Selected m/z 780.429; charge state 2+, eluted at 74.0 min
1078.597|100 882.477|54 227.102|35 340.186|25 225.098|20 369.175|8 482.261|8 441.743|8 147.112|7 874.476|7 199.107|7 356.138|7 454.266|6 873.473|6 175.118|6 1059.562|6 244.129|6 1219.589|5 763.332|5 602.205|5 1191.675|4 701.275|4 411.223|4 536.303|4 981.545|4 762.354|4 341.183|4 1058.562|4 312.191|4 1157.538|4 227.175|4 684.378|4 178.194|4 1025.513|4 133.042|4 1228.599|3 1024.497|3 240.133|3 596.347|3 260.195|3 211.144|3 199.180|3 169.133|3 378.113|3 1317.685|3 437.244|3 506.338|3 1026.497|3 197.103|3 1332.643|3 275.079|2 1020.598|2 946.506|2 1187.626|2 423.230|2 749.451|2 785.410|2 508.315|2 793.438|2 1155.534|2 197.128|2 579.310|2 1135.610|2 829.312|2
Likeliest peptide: AAPELPVPTGGPAVGAR (90%)
Modified residues: none
Chemical formula: C69H114N20O21
Calculated monoisotopic mass: 1558.8467 Da
Cleavages seen: 7 of 16
Species: Homo sapiens
Termini: one end was not made by the enzyme
Residues the ladder does not order: A1-P3, P8-T9, G10-A16
What each peak is:
int. PV-CO: 169.133
y1: 175.118
int. PV: 197.128
int. PT: 199.107
int. LP: 211.144
int. PE: 227.102
b3: 240.133
int. PEL: 340.186
a4: 341.183
b4: 369.175
int. APEL: 411.223
y10^2+: 441.743
a5: 454.266
b5: 482.261
int. PELPV: 536.303
b6: 579.310
y13^2+: 596.347
y8: 684.378
y10: 882.477
y11: 981.545
y12: 1078.597
y13: 1191.675

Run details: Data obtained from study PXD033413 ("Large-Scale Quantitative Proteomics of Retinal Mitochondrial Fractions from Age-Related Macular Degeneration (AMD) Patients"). Sampled organism(s): Homo sapiens. Conditions of this sample: material: retinal pigment epithelium, organelle-enriched fraction; clinical group: no AMD (Minnesota Grading System stage 1). Digestion of the proteins employed trypsin. The measurements were made on Orbitrap Fusion Lumos.